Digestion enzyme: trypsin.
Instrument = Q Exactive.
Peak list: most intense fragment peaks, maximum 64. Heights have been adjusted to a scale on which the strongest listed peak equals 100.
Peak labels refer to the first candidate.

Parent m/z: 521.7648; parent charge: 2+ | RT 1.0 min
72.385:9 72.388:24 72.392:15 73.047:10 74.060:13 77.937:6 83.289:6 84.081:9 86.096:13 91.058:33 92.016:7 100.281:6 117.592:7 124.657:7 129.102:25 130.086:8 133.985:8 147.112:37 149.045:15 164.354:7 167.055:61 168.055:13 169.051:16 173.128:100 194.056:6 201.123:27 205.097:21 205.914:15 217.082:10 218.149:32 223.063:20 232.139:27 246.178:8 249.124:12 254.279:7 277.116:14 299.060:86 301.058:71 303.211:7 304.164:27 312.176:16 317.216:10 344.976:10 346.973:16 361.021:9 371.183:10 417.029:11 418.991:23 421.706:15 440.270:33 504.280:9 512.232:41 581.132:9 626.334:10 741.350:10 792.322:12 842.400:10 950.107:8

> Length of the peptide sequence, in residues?
It contains 9 residues.

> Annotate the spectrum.
- y1, 147.112
- y2, 303.211
- y3, 440.270
- y5, 626.334
- y6, 741.350
- y6++, 371.183
- y7, 842.400
- y7++, 421.706
- b2, 201.123
- y1-H2O, 129.102
- y1-NH3, 130.086
- a2, 173.128
- immonium T, 74.060
- immonium K-NH3, 84.081
- immonium L/I, 86.096

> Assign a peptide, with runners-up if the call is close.
SLTDADHRK, probability 0.99

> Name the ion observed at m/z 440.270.
Identity of m/z 440.270: y3 - the last 3 residues (HRK), charge 1+.

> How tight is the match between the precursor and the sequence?
Referenced to the computed m/z of 521.7674, the error is -5.1 ppm.

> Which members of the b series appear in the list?
b2.